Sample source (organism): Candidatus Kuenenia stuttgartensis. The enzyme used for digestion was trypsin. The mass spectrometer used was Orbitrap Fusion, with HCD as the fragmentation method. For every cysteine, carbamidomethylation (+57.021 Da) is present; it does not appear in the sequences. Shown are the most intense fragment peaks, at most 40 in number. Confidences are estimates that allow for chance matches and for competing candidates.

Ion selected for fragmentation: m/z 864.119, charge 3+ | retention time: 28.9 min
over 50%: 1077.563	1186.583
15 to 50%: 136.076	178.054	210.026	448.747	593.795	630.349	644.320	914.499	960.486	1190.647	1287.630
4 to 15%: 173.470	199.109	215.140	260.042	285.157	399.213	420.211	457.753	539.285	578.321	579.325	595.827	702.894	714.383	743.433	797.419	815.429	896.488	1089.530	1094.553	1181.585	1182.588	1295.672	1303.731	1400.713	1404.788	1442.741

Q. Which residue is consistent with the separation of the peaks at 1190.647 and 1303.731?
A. Gap: 113.084 | Match: leucine or isoleucine (L/I) | Residue mass: 113.084

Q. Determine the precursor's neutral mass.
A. 2589.335 Da [(m/z − 1.00728) × 3].

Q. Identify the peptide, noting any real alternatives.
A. KGQTAEVTVYLITPEGCLPISGEK
Confidence: 99%

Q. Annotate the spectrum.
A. 136.08 = imm. Y; 199.11 = internal-TP; 215.14 = internal-IT; 399.21 = b8-H2O(2+); 420.21 = y4; 448.75 = b9-H2O(2+); 457.75 = b9(2+); 539.29 = b10(2+); 593.80 = y11(2+); 595.83 = b11(2+); 630.35 = y6; 644.32 = y12(2+); 702.89 = b13(2+); 714.38 = b7; 743.43 = y7; 797.42 = b8-H2O; 815.43 = b8; 896.49 = b9-H2O; 914.50 = b9; 960.49 = y9; 1077.56 = b10; 1089.53 = y10; 1186.58 = y11; 1190.65 = b11; 1287.63 = y12; 1303.73 = b12; 1400.71 = y13; 1404.79 = b13

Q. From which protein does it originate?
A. Reelin domain-containing protein (KSMBR1_0851, A0A2C9CCD9, Kuenenia stuttgartiensis), residues 392 to 415; the same sequence is also encoded elsewhere (other genes: 1).

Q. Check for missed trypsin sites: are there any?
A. n = 1; after K1.

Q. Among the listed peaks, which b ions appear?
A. b7, b8, b9, b10, b11, b12 and b13.